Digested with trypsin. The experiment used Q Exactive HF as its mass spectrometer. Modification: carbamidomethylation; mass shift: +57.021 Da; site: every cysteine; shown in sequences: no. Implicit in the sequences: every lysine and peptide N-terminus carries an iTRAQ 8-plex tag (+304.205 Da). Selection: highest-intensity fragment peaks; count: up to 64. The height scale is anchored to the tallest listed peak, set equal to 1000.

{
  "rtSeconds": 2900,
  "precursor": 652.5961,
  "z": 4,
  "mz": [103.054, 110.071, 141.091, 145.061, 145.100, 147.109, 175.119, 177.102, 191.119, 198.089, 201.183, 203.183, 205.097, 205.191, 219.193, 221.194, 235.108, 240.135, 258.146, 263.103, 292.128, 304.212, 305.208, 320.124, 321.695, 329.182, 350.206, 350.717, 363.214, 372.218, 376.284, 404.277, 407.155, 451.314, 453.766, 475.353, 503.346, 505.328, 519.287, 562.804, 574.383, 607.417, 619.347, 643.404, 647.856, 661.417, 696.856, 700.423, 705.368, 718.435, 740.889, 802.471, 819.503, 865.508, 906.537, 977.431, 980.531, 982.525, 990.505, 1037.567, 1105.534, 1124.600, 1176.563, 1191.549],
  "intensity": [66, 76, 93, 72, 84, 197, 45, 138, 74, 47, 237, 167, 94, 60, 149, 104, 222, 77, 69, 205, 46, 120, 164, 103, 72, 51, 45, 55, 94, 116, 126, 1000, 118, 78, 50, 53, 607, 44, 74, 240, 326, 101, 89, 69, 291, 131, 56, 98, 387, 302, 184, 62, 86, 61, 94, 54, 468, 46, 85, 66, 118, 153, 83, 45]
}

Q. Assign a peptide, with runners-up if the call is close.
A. VVASGFDFAN[Deamidated]GISMSPDRK
Match confidence: near certain
Lower-ranked matches: none

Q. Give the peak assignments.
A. 451.314 (y1), 607.417 (y2), 304.212 (y2^2), 819.503 (y4), 906.537 (y5), 453.766 (y5^2), 1037.567 (y6), 519.287 (y6^2), 1124.600 (y7), 562.804 (y7^2), 619.347 (y8^2), 647.856 (y9^2), 705.368 (y10^2), 740.889 (y11^2), 404.277 (b1), 503.346 (b2), 574.383 (b3), 661.417 (b4), 718.435 (b5), 865.508 (b6), 980.531 (b7), 802.471 (y4-NH3), 696.856 (y10-NH3^2), 643.404 (b4-H2O), 700.423 (b5-H2O), 376.284 (a1), 475.353 (a2), 145.061 (int(SG)), 177.102 (int(GF-CO)), 205.097 (int(GF)), 235.108 (int(FD-CO)), 240.135 (int(VAS-H2O)), 258.146 (int(VAS)), 263.103 (int(FD)), 292.128 (int(SGF)), 320.124 (int(GFD)), 407.155 (int(SGFD))

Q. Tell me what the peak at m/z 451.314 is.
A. The signal at m/z 451.314 corresponds to y1, namely the last residue (K), charge 1+.

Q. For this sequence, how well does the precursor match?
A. Calculation gives m/z 652.5979, hence an error of -2.7 ppm.

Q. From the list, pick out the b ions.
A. b1, b2, b3, b4, b5, b6 and b7.